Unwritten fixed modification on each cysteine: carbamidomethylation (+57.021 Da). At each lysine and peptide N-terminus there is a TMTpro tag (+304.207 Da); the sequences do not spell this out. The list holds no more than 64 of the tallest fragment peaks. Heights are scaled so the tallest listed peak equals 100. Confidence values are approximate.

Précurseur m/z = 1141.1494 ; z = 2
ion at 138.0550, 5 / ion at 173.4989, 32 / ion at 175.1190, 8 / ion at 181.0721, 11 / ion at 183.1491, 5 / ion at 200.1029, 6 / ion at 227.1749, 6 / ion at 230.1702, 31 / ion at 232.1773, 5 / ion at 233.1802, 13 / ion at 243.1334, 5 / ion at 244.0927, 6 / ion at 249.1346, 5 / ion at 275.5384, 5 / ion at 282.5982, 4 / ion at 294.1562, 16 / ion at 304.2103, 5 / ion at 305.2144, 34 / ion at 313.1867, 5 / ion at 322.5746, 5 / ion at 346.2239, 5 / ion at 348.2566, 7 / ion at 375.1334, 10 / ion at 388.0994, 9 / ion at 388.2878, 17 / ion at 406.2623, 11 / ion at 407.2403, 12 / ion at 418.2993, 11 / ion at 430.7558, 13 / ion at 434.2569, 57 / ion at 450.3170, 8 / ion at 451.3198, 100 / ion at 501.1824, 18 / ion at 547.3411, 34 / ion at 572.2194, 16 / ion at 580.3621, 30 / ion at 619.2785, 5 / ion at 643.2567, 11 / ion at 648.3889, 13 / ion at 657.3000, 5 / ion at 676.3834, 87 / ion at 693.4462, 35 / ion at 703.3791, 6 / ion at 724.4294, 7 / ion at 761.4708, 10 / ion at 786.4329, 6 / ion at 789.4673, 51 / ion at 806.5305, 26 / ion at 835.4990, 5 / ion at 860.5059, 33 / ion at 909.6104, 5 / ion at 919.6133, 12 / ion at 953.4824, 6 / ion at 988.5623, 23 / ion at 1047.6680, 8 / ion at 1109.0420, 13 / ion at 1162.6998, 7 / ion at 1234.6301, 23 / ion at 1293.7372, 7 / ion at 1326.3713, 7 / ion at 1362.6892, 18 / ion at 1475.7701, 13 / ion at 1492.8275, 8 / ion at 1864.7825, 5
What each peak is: 451.3198: y1 | 580.3621: y2 | 693.4462: y3 | 806.5305: y4 | 919.6133: y5 | 1047.6680: y6 | 1162.6998: y7 | 1293.7372: y8 | 1492.8275: y10 | 434.2569: b1 | 547.3411: b2 | 676.3834: b3 | 789.4673: b4 | 860.5059: b5 | 988.5623: b6 | 1234.6301: b8 | 1362.6892: b9 | 1475.7701: b10 | 406.2623: a1 | 648.3889: a3 | 761.4708: a4 | 200.1029: internal AQ | 227.1749: internal LL | 243.1334: internal LE | 244.0927: internal DQ | 313.1867: internal IAQ | 375.1334: internal QMD | 305.2144: whole tag
Proposed sequence: ELEIAQMDQLLLEK, 99%
PTMs: only the fixed ones | Chemical formula: C89[13C]14H175N19[15N]4O31S | Monoisotopic mass: 2280.2896 Da | Bond coverage: 13 of 13 | From protein: Golgin B1 (Golgb1, G3V6A8) | Taxon: Rattus norvegicus | Order not shown by the fragments: none

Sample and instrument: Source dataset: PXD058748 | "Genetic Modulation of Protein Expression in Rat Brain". Sample source (organism): Rattus norvegicus. Conditions of this sample: material: whole brain. Digestion was done with trypsin. Instrument and fragmentation method: Orbitrap Fusion, HCD.